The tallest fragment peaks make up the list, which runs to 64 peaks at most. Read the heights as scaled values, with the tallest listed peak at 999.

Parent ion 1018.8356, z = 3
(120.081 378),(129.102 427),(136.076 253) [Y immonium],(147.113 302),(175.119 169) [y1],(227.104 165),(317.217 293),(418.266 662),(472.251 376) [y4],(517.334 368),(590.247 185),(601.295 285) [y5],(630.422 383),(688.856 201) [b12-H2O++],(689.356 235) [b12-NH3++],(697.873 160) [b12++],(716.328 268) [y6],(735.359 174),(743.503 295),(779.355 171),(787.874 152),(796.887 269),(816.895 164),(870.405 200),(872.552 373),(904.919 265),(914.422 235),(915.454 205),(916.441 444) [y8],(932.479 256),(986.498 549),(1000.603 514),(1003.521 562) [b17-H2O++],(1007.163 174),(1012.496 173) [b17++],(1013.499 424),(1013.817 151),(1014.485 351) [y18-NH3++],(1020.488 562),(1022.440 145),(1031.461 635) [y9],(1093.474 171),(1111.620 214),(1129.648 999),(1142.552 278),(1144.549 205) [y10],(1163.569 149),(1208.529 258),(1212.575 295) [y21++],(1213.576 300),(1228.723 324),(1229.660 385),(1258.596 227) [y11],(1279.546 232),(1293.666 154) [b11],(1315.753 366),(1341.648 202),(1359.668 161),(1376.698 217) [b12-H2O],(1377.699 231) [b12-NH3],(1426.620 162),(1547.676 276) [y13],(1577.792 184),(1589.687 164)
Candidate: KYPNKYESVIATLC[+57.0215]ENLDSLDEPEAR
Probability: 90%
Mods: carbamidomethylation on C14
Chemical formula: C132H208N34O47S
Bonds covered: 12 of 25
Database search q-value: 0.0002
Observed mass: 3053.485 Da
Stretches of unproven order: K1-K5, Y6-A11, C14-E15, S19-L20, P23-A25

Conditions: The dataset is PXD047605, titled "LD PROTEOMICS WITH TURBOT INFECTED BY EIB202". Sample source (organism): Scophthalmus maximus. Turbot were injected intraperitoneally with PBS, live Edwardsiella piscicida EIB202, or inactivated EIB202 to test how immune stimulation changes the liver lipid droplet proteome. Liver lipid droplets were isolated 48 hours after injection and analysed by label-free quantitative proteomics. Recorded for this sample: material: liver lipid droplets; time: 48 hours post-injection; treatment: PBS injection (control). For digestion, trypsin was used. These are HCD spectra acquired on Q Exactive HF.